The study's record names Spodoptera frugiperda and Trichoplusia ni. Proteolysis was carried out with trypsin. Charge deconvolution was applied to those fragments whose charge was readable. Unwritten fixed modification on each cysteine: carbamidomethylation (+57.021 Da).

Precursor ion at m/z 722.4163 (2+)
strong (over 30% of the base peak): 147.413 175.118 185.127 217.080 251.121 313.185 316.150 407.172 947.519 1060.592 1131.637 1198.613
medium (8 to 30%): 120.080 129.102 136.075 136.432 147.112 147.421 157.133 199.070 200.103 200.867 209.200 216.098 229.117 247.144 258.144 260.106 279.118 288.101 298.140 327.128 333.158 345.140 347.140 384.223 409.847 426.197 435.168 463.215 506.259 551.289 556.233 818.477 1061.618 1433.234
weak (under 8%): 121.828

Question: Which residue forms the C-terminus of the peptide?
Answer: Lysine (K).

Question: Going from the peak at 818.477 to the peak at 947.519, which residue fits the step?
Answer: The interval measures 129.042 and matches glutamate (E), residue mass 129.043.

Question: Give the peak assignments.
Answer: 147.112 y1 | 506.259 y4 | 818.477 y7 | 947.519 y8 | 1060.592 y9 | 1131.637 y10 | 185.127 b2 | 313.185 b3 | 384.223 b4 | 129.102 y1-H2O | 258.144 y2-H2O | 157.133 a2

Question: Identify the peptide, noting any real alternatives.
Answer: ALQALEALKMVEK (0.99)

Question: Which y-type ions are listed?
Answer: y1, y4, y7, y8, y9 and y10.

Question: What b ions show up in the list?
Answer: b2, b3 and b4.